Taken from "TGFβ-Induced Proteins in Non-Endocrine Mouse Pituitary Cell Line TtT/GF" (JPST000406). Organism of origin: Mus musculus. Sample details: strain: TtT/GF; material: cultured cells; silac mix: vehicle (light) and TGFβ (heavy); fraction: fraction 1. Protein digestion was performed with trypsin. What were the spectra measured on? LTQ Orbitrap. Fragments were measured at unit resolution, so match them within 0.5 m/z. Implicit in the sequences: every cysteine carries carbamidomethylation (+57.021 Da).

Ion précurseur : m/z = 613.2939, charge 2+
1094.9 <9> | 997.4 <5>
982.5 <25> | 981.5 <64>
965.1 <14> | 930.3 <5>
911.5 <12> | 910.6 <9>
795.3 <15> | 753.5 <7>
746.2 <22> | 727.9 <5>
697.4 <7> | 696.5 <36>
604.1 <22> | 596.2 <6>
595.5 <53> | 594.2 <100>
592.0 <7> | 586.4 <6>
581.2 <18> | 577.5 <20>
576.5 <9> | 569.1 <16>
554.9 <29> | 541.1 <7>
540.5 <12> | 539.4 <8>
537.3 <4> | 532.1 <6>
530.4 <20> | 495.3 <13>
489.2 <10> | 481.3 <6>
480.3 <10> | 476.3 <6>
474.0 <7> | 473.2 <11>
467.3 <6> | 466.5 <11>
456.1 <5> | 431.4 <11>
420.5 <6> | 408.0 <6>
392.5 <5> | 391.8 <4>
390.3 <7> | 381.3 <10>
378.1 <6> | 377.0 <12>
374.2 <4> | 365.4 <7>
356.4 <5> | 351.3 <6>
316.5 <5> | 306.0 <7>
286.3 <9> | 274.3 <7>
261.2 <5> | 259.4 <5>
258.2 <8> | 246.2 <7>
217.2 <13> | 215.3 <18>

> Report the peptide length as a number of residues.
Residues: 11.

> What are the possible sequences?
MIADVDTDSPR[Label:13C(6)] - high

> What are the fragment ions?
217.2 (a2), 261.2 (y2-NH3), 365.4 (y3), 431.4 (b4), 480.3 (y4), 530.4 (b5), 581.2 (y5), 604.1 (precursor-H2O++), 696.5 (y6), 697.4 (y6 13C), 746.2 (b7), 795.3 (y7), 910.6 (y8), 930.3 (b9-H2O), 981.5 (y9), 982.5 (y9 13C)

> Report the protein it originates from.
Apoptosis regulator BAX (Bax, Q07813), residues 79 to 89.

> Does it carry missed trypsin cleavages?
No missed sites.